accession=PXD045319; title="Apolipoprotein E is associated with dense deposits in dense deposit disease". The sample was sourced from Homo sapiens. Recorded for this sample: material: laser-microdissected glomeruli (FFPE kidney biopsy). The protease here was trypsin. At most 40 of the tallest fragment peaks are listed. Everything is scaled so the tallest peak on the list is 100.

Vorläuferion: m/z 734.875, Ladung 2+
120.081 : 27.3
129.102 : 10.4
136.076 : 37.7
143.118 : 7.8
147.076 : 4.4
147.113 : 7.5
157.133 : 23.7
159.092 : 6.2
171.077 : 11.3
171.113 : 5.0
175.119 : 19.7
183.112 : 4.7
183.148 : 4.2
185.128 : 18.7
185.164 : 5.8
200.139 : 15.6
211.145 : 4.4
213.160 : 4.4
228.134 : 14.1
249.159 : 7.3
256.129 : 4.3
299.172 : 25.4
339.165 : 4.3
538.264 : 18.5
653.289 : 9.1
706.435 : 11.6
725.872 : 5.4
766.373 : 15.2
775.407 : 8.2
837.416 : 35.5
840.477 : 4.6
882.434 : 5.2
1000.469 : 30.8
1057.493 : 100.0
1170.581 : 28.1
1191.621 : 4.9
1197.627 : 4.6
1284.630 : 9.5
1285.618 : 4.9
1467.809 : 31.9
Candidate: ALNLGYALDYAQ(deam)R (0.95)
Mods: deamidation on Q12
Bond coverage: 9 of 12
Source protein: Collagen alpha-3(VI) chain (COL6A3, P12111)
Organism: Homo sapiens
Precursor neutral mass: 1467.735 Da
Residues whose order the peaks leave open: A1-L2, Y10-Q12
Matched peaks: 136.08: imm(Y), 143.12: int LG-CO, 157.13: a(2), 171.11: int LG, 175.12: y(1), 185.13: b(2), 200.14: int LN-CO, 228.13: int LN, 299.17: b(3), 538.26: y(4), 653.29: y(5), 725.87: parent-H2O++, 766.37: y(6), 837.42: y(7), 1000.47: y(8), 1057.49: y(9), 1170.58: y(10), 1284.63: y(11)